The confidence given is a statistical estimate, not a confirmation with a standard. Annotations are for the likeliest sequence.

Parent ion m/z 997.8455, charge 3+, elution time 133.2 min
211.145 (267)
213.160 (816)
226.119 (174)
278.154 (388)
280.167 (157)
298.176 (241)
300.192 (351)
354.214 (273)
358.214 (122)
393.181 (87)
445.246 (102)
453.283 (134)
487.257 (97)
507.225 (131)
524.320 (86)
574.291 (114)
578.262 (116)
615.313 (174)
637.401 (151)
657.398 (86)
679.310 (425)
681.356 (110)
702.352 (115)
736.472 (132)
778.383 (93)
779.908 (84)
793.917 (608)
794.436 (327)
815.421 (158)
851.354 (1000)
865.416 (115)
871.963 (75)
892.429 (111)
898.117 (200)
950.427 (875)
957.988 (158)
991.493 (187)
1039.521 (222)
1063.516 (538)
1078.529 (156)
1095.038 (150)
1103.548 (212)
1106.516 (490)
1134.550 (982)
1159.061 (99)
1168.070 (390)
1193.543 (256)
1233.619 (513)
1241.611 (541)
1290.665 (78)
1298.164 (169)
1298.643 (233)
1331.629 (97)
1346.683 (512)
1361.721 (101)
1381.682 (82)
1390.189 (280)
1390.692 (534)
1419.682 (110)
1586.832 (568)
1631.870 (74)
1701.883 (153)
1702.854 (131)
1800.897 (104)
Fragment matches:
278.154,y2
393.181,y3
507.225,y4
578.262,y5
679.310,y6
851.354,y8
950.427,y9
1063.516,y10
1134.550,y11
1233.619,y12
1361.721,y13
681.356,y13 2+
1586.832,y15
793.917,y15 2+
957.988,y18 2+
1039.521,y19 2+
1103.548,y20 2+
1168.070,y21 2+
1241.611,y22 2+
1346.683,y24 2+
898.117,y24 3+
1390.189,y25 2+
213.160,b2
300.192,b3
657.398,b6
1290.665,b11
1095.038,y20-NH3 2+
1159.061,y21-H2O 2+
1381.682,y25-NH3 2+
211.145,internal PL
226.119,internal PQ
280.167,internal LSP-H2O
298.176,internal LSP
354.214,internal PQK
358.214,internal PLF
445.246,internal SPLF
453.283,internal PQKV
487.257,internal PLFE
524.320,internal PQKVA
615.313,internal PLFEQ
637.401,internal PQKVAI
778.383,internal PLFEQY
1390.692,y25 2+ 13C
What it could be:
  VLSPLFEQYNVDPQKVAIVGDTANDMK, 0.99
PTMs: none
Calculated monoisotopic mass: 2990.5059 Da
Explained intensity: 80%
Bond coverage: 20 of 26
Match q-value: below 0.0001

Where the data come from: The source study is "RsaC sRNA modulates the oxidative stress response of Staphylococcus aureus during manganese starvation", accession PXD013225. Source organism: Staphylococcus aureus. Conditions of this sample: material: cytoplasmic proteins; method: label-free nanoLC-MS/MS. The peptides come from proteins digested with trypsin.